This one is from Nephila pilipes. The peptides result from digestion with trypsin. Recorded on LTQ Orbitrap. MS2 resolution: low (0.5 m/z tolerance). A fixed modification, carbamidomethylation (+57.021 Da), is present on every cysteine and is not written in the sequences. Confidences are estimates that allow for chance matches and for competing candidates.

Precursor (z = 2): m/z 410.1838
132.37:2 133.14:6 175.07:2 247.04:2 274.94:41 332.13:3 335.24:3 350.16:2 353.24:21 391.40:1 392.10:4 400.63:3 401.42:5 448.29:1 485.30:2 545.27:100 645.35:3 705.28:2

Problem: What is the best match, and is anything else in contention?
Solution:
* GGCPICR | 99%

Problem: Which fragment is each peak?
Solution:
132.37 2 unassigned
133.14 6 unassigned
175.07 2 y1
247.04 2 a3
274.94 41 b3
332.13 3 unassigned
335.24 3 y2
350.16 2 unassigned
353.24 21 y5^2
391.40 1 unassigned
392.10 4 unassigned
400.63 3 unassigned
401.42 5 prec-H2O^2
448.29 1 y3
485.30 2 b5
545.27 100 y4
645.35 3 b6
705.28 2 unassigned

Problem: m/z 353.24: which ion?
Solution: The peak at m/z 353.24 belongs to y5^2, i.e. the last 5 residues (CPICR), charge 2+.

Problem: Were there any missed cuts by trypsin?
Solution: No missed cleavages.

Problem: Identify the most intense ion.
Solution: That peak, m/z 545.27, is y4: the last 4 residues (PICR), charge 1+.